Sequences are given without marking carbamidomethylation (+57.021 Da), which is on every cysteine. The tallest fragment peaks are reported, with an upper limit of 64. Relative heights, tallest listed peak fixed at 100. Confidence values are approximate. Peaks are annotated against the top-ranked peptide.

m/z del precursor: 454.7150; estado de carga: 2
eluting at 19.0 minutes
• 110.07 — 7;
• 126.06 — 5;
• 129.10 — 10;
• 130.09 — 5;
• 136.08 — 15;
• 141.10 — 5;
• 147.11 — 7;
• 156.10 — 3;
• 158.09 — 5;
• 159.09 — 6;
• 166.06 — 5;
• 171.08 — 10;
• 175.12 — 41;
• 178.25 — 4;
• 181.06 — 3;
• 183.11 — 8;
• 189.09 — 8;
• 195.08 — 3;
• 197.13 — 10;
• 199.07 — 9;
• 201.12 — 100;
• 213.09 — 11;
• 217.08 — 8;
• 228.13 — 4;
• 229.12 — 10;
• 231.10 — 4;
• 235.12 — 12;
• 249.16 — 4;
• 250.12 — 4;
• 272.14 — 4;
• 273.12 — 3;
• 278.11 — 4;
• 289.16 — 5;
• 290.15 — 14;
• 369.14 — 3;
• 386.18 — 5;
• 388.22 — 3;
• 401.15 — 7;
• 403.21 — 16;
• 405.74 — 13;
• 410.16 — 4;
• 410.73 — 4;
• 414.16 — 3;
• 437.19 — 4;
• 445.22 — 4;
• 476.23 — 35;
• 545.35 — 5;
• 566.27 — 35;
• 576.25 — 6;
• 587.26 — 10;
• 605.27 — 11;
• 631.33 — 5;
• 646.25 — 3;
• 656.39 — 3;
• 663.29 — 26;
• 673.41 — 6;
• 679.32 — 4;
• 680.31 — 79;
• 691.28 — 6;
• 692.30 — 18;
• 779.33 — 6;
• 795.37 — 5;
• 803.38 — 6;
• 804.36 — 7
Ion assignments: imm Y 136.08, y(1)-NH3 158.09, y(1) 175.12, a(2) 201.12, internal LN 228.13, b(2) 229.12, internal NY-CO 250.12, y(2)-NH3 272.14, internal NY 278.11, y(2) 289.16, y(3)-NH3 386.18, y(3) 403.21, y(4) 566.27, y(5)-NH3 663.29, y(5) 680.31
Suggested sequence: DLNYNNR
Match confidence: 99%
Alternative assignments: none
Mods: none
Formula: C37H57N13O14
Calculated monoisotopic mass: 907.4148 Da
Share of listed intensity explained: 51%
Bonds covered: 5 of 6
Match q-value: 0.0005
From protein: Uncharacterized protein (Moth_0318, Q2RLN7)
Organism: Moorella thermoacetica
Measured neutral mass: 907.415 Da
Order not shown by the fragments: D1-L2
Probable co-eluting peptide: ESSEWDR (2+, m/z 454.69): b(2) 217.08, y(2) 290.15, y(3) 476.23, y(4) 605.27, y(5) 692.30, y(6) 779.33

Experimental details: Organism of origin: Moorella thermoacetica ATCC 39073. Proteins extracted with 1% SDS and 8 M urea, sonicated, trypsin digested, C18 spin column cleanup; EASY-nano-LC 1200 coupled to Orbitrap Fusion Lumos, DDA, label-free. Recorded for this sample: strain: ATCC 39073. Protein cleavage by trypsin. Run on Orbitrap Fusion Lumos, fragmented with HCD.